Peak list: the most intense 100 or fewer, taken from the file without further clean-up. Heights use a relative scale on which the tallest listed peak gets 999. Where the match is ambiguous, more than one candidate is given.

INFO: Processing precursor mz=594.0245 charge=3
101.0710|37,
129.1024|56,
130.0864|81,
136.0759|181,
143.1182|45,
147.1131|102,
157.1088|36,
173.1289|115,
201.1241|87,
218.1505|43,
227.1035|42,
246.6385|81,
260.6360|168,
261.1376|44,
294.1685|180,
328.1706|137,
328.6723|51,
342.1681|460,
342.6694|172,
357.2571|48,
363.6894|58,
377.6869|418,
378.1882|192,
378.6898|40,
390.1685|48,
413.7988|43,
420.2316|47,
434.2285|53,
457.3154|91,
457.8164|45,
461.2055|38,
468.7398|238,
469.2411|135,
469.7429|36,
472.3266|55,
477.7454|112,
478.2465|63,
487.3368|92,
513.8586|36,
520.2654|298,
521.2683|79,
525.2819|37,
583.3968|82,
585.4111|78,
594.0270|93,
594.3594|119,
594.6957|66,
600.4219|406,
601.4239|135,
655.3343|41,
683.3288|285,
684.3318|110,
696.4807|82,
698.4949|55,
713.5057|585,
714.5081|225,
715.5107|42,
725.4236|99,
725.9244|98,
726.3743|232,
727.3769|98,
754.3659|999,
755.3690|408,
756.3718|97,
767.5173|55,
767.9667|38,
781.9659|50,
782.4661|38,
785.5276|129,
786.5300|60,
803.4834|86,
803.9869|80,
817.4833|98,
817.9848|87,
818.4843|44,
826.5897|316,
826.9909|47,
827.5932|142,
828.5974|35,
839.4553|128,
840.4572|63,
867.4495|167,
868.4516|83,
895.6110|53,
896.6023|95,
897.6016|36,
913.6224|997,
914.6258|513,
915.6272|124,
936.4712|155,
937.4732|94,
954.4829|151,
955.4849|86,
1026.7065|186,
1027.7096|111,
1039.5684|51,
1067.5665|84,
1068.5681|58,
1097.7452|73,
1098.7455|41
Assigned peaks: y1-H2O = 129.1024 | y1-NH3 = 130.0864 | imm(Y) = 136.0759 | y1 = 147.1131 | y2-NH3 = 201.1241 | y2 = 218.1505 | PE internal = 227.1035 | b4(2+) = 260.6360 | b4(2+) isotope = 261.1376 | b2 = 294.1685 | b5(2+) = 342.1681 | b5(2+) isotope = 342.6694 | y6(2+) = 357.2571 | b6(2+) = 377.6869 | b6(2+) isotope = 378.1882 | b6(2+) 2nd isotope = 378.6898 | PEY internal = 390.1685 | y7(2+) = 413.7988 | b7(2+) = 434.2285 | y8(2+) = 457.3154 | y8(2+) isotope = 457.8164 | PEYA internal = 461.2055 | b8-H2O(2+) = 468.7398 | b8-H2O(2+) isotope = 469.2411 | b8-H2O(2+) 2nd isotope = 469.7429 | b8(2+) = 477.7454 | b8(2+) isotope = 478.2465 | y4 = 487.3368 | y9(2+) = 513.8586 | b4 = 520.2654 | b4 isotope = 521.2683 | b9-H2O(2+) = 525.2819 | y5-NH3 = 583.3968 | parent(3+) = 594.0270 | parent(3+) isotope = 594.3594 | parent(3+) 2nd isotope = 594.6957 | y5 = 600.4219 | y5 isotope = 601.4239 | a5 = 655.3343 | b5 = 683.3288 | b5 isotope = 684.3318 | y6-NH3 = 696.4807 | y6 = 713.5057 | y6 isotope = 714.5081 | y6 2nd isotope = 715.5107 | b12(2+) = 725.4236 | b12(2+) isotope = 725.9244 | a6 = 726.3743 | a6 isotope = 727.3769 | b6 = 754.3659 | b6 isotope = 755.3690 | b6 2nd isotope = 756.3718 | b13(2+) = 781.9659 | b13(2+) isotope = 782.4661 | y14-H2O(2+) = 803.4834 | y14-H2O(2+) isotope = 803.9869 | b14(2+) = 817.4833 | b14(2+) isotope = 817.9848 | b14(2+) 2nd isotope = 818.4843 | y7 = 826.5897 | y7 isotope = 827.5932 | y7 2nd isotope = 828.5974 | a7 = 839.4553 | a7 isotope = 840.4572 | b7 = 867.4495 | b7 isotope = 868.4516 | y8-H2O = 895.6110 | y8-NH3 = 896.6023 | y8-NH3 isotope = 897.6016 | y8 = 913.6224 | y8 isotope = 914.6258 | y8 2nd isotope = 915.6272 | b8-H2O = 936.4712 | b8-H2O isotope = 937.4732 | b8 = 954.4829 | b8 isotope = 955.4849 | y9 = 1026.7065 | y9 isotope = 1027.7096 | a9 = 1039.5684 | b9 = 1067.5665 | b9 isotope = 1068.5681 | y10 = 1097.7452 | y10 isotope = 1098.7455
Best match: RHPEYAISLLLRLAK
Probability: 99%
Theoretical neutral mass: 1779.0519 Da
Precursor mass error: -0.1 ppm
Intensity explained: 92%
Bonds covered: 12 of 14
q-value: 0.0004
From protein: Albumin (ALB, A0A6J2DJK1)
Protein positions: 361-375
Protein's organism: Zalophus californianus
Measured neutral mass: 1779.052 Da
Order taken from the database: R1-H2, P3-E4

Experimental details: The biological source of the sample is Zalophus californianus. For digestion, trypsin was used. Run on Orbitrap Fusion Lumos.